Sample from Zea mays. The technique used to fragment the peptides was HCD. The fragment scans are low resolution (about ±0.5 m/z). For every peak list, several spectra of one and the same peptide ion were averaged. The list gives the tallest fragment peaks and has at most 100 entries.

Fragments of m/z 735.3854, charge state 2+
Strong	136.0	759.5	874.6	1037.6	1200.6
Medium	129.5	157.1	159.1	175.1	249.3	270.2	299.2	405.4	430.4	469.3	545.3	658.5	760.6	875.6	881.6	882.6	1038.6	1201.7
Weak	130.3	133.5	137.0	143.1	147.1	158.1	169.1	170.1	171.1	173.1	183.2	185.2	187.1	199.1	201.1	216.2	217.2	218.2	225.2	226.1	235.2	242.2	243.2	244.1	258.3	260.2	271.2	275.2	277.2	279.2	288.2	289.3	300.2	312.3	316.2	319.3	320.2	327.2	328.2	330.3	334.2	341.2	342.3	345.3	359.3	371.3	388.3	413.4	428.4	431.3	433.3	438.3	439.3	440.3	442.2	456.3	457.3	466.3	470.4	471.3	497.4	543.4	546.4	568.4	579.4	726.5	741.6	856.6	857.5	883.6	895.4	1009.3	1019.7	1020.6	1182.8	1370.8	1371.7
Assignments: 175.1 is y1+ | 288.2 is y2+ | 359.3 is y3+ | 430.4 is y4+ | 545.3 is y5+ | 658.5 is y6+ | 759.5 is y7+ | 874.6 is y8+ | 1037.6 is y9+ | 1200.6 is y10+ | 1370.8 is y12+ | 157.1 is b2+ | 270.2 is b3+ | 433.3 is b4+ | 341.2 is y3-H2O+ | 342.3 is y3-NH3+ | 413.4 is y4-NH3+ | 856.6 is y8-H2O+ | 1019.7 is y9-H2O+ | 242.2 is a3+ | 405.4 is a4+ | 568.4 is a5+ | 136.0 is imm Y | 431.3 is y4+ M+1 | 546.4 is y5+ M+1 | 760.6 is y7+ M+1 | 875.6 is y8+ M+1 | 1038.6 is y9+ M+1 | 1201.7 is y10+ M+1 | 1371.7 is y12+ M+1
First choice: VGIYYDTLDAALR
Probability correct: 0.99
Mods: none | Molecular formula: C67H104N16O21 | Calculated mass: 1468.7562 Da | Explained intensity: 60% | Cleavages seen: 12 of 12 | Residues whose order the peaks leave open: none